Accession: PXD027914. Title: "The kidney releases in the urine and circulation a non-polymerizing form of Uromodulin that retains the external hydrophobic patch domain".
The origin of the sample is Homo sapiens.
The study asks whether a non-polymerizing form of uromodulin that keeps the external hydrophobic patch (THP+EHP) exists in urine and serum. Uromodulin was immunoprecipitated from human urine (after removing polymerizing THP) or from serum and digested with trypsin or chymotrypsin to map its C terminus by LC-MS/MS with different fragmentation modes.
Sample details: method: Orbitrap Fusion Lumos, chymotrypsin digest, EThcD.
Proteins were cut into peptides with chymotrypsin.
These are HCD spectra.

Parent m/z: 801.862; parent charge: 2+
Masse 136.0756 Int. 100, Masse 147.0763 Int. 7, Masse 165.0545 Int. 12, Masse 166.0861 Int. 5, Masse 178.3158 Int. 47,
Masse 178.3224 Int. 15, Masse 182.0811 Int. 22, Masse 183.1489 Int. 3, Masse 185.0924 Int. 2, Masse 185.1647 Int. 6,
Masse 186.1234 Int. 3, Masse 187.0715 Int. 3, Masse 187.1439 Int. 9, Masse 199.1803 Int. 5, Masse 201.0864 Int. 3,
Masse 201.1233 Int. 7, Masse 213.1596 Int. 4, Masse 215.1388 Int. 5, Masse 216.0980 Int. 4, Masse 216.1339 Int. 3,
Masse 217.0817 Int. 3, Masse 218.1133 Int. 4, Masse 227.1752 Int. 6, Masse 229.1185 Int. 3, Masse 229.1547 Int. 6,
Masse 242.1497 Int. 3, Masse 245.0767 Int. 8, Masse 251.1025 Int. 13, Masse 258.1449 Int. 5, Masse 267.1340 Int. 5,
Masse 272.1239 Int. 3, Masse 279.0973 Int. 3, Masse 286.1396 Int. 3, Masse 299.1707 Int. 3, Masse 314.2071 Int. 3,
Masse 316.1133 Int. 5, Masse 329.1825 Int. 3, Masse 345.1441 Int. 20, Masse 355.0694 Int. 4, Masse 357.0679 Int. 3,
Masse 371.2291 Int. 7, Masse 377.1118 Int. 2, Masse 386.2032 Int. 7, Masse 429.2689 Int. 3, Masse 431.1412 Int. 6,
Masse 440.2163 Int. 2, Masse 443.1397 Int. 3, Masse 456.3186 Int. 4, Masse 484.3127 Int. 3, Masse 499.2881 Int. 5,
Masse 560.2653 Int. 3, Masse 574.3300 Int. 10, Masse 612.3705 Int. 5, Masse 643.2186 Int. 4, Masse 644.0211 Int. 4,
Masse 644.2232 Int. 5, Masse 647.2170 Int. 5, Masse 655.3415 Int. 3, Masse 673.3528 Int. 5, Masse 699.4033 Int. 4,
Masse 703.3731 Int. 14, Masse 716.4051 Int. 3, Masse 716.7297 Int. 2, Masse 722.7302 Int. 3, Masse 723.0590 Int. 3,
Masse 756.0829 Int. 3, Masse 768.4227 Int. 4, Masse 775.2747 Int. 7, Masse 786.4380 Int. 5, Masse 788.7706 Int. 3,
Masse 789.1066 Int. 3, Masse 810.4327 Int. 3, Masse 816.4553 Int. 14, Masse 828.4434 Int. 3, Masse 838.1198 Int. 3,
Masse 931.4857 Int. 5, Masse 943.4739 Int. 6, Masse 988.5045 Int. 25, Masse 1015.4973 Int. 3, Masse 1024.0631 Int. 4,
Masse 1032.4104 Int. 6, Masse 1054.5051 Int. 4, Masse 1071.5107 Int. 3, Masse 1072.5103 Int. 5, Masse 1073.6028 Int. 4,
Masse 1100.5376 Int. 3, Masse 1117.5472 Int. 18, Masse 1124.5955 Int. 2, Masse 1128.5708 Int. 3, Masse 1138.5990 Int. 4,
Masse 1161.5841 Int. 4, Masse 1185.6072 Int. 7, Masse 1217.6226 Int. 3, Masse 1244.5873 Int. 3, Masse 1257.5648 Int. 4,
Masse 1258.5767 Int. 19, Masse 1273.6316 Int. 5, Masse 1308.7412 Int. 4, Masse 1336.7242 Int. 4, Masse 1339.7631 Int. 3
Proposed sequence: LISGLQSEDEADYY (0.99)
Mods: none; Calculated mass: 1601.7097 Da; Matched intensity: 37%; Bonds covered: 11 of 13; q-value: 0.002
Annotation:
136.0756 immonium Y
182.0811 y1
345.1441 y2
1258.5767 b12
371.2291 b4
775.2747 y6
386.2032 internal SGLQ
943.4739 b9
227.1752 b2
431.1412 internal DEAD
612.3705 b6
258.1449 internal ISG
199.1803 a2
316.1133 internal DEA
1072.5103 b10
699.4033 b7
456.3186 a5
1054.5051 b10-H2O
810.4327 b8-H2O
828.4434 b8
299.1707 internal GLQ
314.2071 b3
484.3127 b5
329.1825 internal LQS